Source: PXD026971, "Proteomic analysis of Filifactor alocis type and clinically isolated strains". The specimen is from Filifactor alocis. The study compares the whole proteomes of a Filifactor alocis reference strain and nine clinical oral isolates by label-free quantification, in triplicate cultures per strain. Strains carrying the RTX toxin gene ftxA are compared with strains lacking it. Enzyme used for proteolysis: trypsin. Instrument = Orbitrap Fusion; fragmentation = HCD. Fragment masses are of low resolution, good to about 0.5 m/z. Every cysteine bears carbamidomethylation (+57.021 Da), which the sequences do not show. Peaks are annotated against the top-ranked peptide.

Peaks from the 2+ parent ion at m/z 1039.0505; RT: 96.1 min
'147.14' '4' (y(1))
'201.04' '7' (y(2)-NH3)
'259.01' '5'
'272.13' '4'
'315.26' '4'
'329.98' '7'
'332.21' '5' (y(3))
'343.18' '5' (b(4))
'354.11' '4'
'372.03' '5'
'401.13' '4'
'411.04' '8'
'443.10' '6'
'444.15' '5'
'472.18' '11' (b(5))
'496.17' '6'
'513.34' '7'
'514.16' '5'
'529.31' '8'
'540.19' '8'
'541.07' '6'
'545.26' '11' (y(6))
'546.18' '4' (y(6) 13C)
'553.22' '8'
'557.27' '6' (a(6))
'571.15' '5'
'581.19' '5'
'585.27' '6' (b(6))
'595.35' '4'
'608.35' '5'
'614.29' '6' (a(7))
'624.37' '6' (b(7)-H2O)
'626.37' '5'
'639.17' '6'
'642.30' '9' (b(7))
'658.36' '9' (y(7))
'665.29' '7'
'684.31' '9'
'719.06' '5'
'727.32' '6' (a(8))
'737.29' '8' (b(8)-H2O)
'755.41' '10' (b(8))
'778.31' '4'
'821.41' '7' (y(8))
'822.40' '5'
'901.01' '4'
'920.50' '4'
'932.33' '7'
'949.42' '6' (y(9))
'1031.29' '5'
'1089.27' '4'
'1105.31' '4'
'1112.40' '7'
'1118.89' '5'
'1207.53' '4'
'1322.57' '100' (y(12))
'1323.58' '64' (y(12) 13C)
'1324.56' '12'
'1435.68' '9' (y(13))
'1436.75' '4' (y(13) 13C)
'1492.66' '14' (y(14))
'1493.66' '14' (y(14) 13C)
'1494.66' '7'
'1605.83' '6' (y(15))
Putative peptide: AAAEELGLPLYQYLGGVNAK [secure]
Mods: none; Elemental formula: C95H149N23O29; Mass error: -1.3 ppm; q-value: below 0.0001; Protein match: Enolase (eno, D6GSK6); Location: 120-139; Order taken from the database: A1-E4, P9-Y11, G15-V17, N18-A19